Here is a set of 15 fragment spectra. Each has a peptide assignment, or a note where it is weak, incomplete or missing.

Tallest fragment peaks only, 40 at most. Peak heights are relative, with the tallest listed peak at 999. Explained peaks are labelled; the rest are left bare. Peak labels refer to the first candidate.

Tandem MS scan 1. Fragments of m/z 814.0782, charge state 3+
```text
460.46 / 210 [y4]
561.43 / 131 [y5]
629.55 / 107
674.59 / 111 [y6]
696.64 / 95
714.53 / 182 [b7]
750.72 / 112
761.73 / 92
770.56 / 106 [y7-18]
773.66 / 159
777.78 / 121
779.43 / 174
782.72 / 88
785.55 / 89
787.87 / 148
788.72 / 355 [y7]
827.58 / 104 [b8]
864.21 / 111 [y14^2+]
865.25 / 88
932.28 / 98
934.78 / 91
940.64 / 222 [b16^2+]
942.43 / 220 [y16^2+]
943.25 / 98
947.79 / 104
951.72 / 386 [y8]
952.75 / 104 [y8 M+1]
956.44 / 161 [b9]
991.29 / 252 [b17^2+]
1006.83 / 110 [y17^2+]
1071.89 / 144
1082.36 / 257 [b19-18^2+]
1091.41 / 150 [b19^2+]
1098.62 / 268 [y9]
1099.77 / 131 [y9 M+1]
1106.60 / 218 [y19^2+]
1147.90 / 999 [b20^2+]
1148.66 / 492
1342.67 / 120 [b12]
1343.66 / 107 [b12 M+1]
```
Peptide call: DLAEEGVLEEAE[Carbamidomethyl]FYNITSLIK, very weak; or DLAEEGVLEE[Carbamidomethyl]AEFYNITSLIK, very weak; or DLAEEGVLE[Carbamidomethyl]EAEFYNITSLIK, very weak
Localization is not certain.

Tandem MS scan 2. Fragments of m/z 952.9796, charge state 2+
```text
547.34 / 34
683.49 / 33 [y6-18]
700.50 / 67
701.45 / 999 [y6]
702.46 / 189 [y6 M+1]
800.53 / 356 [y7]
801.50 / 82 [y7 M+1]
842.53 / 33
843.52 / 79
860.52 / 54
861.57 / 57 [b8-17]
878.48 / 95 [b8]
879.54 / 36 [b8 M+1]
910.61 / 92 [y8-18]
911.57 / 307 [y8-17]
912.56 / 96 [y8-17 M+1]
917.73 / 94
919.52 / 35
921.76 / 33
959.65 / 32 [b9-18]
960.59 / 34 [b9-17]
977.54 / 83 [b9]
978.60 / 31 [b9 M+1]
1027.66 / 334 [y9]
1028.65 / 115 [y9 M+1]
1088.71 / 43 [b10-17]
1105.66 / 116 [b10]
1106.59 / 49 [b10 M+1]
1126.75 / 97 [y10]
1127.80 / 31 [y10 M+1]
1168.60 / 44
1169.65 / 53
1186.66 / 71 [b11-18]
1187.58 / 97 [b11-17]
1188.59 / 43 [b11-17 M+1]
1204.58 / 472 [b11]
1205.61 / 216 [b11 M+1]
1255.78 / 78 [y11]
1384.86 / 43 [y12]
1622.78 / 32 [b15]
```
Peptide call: NASTFEEVVQVPSAYQK[Label:13C(6)15N(2)], very strong
Theoretical neutral mass: 1903.9407 Da

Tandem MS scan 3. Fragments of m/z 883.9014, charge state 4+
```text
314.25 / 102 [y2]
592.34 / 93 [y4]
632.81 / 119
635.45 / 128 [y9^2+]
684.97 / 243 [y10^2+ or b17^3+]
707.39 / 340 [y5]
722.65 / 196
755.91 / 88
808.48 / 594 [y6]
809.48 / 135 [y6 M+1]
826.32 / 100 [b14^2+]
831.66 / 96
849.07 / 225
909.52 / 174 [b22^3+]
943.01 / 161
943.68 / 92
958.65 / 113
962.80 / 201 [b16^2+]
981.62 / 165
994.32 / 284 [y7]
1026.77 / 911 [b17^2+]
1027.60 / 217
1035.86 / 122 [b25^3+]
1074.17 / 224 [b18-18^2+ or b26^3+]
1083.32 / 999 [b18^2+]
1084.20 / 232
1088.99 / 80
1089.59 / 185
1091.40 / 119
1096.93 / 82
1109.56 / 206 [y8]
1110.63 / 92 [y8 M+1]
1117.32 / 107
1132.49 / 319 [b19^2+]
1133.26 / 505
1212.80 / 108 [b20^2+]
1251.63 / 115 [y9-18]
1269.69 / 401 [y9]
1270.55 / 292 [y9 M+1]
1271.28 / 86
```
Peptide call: LK[Label:13C(6)15N(2)]PDFPDAYC[Carbamidomethyl]NLAHC[Carbamidomethyl]LQIVC[Carbamidomethyl]DWTDYDER[Label:13C(6)15N(4)], strong
Theoretical neutral mass: 3531.5653 Da

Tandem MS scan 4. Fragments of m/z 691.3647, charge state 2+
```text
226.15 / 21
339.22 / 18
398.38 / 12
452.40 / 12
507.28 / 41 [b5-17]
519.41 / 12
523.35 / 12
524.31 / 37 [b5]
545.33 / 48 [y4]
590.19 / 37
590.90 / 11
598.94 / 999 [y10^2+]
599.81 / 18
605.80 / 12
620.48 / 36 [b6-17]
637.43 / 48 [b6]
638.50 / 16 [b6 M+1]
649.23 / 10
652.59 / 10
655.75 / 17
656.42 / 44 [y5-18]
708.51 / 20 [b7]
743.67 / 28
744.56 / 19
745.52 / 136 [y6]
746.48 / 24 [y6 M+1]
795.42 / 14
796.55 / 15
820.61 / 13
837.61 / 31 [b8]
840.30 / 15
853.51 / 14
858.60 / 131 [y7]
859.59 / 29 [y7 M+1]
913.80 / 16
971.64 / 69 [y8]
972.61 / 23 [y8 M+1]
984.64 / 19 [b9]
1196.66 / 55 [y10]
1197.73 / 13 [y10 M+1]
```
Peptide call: ANPQLLAEFQDK[Label:13C(6)15N(2)], very strong
Theoretical neutral mass: 1380.7129 Da

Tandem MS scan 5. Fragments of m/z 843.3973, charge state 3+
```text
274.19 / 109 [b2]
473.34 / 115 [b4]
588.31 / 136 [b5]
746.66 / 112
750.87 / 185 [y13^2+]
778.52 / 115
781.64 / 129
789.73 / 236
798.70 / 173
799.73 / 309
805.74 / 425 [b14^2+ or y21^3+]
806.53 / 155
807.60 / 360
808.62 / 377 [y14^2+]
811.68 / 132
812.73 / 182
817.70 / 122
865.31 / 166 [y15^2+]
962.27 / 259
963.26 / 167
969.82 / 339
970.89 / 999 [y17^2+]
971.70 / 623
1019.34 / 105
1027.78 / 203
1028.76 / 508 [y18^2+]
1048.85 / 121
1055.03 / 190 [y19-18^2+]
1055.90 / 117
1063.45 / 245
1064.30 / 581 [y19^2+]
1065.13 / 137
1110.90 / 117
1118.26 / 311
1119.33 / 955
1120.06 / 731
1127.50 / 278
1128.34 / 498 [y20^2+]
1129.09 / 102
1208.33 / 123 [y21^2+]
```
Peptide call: LC[Carbamidomethyl]QADPDLDSDK[Label:13C(6)15N(2)]DETGAYLIDR[Label:13C(6)15N(4)], strong
Theoretical neutral mass: 2527.1503 Da

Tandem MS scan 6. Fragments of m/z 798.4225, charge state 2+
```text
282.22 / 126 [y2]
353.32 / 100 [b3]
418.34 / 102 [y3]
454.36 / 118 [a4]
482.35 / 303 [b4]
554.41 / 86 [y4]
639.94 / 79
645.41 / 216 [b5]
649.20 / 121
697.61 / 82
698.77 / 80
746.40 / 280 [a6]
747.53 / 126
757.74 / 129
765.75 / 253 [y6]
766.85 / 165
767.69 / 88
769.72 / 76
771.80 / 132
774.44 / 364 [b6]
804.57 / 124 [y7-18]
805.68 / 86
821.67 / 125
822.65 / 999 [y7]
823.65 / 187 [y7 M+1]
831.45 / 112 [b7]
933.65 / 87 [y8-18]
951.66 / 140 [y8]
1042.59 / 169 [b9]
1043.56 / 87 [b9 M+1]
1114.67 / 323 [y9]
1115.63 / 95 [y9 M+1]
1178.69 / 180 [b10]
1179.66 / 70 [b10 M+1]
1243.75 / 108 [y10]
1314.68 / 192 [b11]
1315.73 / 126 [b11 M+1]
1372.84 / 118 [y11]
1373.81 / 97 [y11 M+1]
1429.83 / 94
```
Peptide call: GR[Label:13C(6)15N(4)]EEYEGPNK[Label:13C(6)15N(2)]K[Label:13C(6)15N(2)]PR[Label:13C(6)15N(4)], very strong
Theoretical neutral mass: 1594.8301 Da

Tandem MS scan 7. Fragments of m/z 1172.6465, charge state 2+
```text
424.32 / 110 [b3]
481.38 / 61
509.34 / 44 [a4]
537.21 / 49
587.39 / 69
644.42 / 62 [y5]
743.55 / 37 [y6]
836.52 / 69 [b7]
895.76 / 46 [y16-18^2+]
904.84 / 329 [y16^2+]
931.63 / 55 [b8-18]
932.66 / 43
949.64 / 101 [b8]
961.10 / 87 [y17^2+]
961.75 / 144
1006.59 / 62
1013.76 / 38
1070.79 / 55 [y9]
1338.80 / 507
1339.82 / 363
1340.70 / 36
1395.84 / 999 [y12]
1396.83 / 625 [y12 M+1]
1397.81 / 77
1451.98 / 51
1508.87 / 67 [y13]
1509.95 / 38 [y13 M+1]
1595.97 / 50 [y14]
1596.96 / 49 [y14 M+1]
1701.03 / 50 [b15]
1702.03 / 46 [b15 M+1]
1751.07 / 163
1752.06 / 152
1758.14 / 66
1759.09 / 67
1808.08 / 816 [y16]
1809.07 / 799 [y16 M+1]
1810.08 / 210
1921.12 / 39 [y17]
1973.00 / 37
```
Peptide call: YFILPDSLPLDTLLVDVE[Carbamidomethyl]PK, very weak; or YFILPDSLPLDTLLVD[Carbamidomethyl]VEPK, very weak
Localization is not certain.

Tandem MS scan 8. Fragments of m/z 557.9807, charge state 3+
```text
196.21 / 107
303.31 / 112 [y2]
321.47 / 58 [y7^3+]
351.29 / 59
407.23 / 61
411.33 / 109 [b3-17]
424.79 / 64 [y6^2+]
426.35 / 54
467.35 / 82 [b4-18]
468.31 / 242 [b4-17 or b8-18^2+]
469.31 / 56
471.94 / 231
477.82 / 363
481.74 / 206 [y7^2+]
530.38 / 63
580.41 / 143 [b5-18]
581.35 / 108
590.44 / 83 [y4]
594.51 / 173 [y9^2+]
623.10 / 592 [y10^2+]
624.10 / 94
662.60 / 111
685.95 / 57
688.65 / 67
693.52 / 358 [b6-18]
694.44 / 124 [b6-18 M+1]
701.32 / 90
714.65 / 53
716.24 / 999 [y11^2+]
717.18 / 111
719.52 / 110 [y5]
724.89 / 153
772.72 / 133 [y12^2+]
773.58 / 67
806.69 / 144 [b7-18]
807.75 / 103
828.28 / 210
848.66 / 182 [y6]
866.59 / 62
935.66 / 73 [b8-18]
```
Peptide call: QLWGLLIEETE[Carbamidomethyl]KR, weak; or QLWGLLIEETEK[Carbamidomethyl]R, very weak; or QLWGLLIEE[Carbamidomethyl]TEKR, very weak
Localization is not certain.

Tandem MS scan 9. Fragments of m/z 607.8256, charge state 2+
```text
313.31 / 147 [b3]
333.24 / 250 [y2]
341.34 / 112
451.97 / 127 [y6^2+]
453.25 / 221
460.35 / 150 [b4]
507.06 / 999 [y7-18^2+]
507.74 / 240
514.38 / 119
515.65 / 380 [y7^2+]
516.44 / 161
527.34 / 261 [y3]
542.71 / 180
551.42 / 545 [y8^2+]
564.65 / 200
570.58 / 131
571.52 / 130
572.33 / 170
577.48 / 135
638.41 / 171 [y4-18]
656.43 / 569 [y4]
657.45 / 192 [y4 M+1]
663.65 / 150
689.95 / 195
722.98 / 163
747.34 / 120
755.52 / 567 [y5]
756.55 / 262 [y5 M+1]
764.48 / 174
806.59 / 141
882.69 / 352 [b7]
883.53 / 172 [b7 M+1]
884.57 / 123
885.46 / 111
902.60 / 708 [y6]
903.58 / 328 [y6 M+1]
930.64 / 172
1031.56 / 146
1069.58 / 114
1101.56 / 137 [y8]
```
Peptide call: LAQFVEH[Carbamidomethyl]WK, strong
Theoretical neutral mass: 1213.6244 Da

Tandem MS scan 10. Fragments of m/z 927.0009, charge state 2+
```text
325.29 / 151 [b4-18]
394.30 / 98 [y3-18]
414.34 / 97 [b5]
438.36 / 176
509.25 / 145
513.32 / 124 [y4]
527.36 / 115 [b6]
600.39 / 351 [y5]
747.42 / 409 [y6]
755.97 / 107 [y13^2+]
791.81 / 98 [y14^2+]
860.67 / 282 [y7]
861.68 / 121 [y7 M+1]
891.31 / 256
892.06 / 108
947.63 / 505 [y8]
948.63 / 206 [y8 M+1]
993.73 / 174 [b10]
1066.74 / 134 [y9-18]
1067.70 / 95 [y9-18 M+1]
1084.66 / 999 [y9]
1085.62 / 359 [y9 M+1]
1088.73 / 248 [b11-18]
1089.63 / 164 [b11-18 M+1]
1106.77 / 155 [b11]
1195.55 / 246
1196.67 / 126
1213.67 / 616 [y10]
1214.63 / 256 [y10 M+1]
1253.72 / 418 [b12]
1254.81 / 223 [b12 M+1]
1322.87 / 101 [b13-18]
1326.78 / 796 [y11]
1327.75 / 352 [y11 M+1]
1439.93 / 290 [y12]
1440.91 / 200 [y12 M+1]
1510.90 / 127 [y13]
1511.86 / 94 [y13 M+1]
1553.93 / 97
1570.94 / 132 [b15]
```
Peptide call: ASLAAILEHSLFSTEQK[Label:13C(6)15N(2)], very strong
Theoretical neutral mass: 1851.9822 Da

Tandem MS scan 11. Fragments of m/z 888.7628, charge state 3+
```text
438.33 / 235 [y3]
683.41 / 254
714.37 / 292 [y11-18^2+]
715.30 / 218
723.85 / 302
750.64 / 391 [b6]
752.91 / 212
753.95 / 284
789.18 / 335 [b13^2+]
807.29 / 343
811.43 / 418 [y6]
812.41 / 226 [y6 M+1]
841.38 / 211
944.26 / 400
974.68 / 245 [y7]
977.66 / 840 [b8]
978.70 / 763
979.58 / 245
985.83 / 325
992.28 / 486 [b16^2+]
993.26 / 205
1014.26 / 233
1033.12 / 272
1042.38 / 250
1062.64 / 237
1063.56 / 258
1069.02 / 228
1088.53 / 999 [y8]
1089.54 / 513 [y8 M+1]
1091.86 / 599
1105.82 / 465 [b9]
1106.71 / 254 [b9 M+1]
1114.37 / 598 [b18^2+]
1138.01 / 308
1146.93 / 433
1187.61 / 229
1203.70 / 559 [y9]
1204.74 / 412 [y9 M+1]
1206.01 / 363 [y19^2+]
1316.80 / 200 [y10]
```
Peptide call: [Formyl]-LLTQHENIKNEIDNYEEDYQK, strong
Theoretical neutral mass: 2663.2351 Da

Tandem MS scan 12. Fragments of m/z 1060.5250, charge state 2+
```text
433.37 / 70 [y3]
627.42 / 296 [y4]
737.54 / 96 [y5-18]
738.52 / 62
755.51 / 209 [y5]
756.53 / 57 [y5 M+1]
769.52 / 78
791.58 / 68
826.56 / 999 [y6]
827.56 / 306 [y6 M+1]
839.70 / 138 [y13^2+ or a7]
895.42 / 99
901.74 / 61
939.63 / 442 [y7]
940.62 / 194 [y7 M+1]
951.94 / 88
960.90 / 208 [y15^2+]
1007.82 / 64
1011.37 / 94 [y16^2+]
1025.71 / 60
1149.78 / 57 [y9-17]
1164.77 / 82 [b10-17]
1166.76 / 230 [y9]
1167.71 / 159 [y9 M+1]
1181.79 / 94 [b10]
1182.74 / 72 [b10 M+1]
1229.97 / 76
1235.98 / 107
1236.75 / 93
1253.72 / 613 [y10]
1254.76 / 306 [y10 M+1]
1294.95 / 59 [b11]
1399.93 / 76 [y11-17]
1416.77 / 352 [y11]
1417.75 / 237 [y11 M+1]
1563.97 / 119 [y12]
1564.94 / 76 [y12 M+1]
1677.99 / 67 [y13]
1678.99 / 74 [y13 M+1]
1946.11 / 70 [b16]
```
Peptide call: VTLENFYSNLIAQH[Carbamidomethyl]EER, weak; or VTLENFYSNLIAQHE[Carbamidomethyl]ER, very weak; or VTLENFYSNLIAQHEE[Carbamidomethyl]R, very weak
Localization is not certain.

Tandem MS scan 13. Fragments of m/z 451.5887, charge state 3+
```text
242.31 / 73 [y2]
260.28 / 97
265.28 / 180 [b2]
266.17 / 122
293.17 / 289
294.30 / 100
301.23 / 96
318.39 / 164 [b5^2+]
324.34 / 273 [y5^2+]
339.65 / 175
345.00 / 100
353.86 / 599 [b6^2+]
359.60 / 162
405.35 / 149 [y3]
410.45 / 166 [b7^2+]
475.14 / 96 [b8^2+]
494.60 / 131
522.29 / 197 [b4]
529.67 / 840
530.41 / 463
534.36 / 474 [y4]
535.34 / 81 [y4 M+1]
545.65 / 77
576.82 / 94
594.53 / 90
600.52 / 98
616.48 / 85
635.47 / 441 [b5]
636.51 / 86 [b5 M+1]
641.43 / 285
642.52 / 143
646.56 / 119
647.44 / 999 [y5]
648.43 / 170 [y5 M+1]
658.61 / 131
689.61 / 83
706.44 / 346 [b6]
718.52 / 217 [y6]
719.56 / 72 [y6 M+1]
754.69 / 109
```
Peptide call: K[Label:13C(6)15N(2)]QEQLAIEYSK[Label:13C(6)15N(2)], very strong
Theoretical neutral mass: 1351.7318 Da

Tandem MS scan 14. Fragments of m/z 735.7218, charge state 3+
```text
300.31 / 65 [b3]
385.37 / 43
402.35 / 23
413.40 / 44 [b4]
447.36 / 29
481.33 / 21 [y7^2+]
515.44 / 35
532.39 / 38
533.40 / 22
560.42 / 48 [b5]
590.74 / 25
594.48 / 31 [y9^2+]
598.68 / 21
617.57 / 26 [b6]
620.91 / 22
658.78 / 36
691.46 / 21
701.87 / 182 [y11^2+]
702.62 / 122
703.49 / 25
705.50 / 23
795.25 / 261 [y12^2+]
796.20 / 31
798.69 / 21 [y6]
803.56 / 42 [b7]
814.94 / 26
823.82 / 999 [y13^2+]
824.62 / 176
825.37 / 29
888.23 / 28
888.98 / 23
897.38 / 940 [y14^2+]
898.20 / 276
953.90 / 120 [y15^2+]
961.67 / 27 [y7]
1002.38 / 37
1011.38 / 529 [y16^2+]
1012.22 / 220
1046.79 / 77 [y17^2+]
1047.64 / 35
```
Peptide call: LADLFGWSQLIYNH[Carbamidomethyl]ITTR, moderate

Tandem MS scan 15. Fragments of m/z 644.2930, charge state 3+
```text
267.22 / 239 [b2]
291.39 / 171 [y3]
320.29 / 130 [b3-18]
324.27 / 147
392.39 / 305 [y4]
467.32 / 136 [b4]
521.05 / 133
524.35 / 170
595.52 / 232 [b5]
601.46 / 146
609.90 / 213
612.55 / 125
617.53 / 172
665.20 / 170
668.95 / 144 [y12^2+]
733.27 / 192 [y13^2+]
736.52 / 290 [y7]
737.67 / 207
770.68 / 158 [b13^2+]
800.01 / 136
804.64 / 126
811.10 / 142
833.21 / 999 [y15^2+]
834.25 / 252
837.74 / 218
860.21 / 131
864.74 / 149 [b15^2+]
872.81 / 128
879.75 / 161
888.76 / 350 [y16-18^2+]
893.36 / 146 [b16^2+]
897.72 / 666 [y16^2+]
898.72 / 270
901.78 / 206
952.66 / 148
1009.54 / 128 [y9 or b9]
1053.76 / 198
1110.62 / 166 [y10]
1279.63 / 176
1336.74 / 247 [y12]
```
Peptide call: HEAEKPETSE[Carbamidomethyl]NTETSGK, weak; or HEAEKPE[Carbamidomethyl]TSENTETSGK, very weak
Localization is not certain.

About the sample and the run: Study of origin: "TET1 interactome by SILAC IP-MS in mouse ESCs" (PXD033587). The biological source of the sample is Mus musculus. The study asks whether TET1 has catalytic activity-independent functions at bivalent genes in mouse embryonic stem cells by mapping its protein interactome. FLAG-tagged TET1 immunoprecipitates were compared with empty-vector immunoprecipitates by SILAC, in two label-swapped biological replicates. Recorded for this sample: material: embryonic stem cells; silac mix: empty vector IP (light) vs Tet1 FLAG IP (heavy). Peptides were generated by digestion with trypsin. Instrument: LTQ Orbitrap Velos (fragmentation by CID). Fragment masses are of low resolution, good to about 0.5 m/z.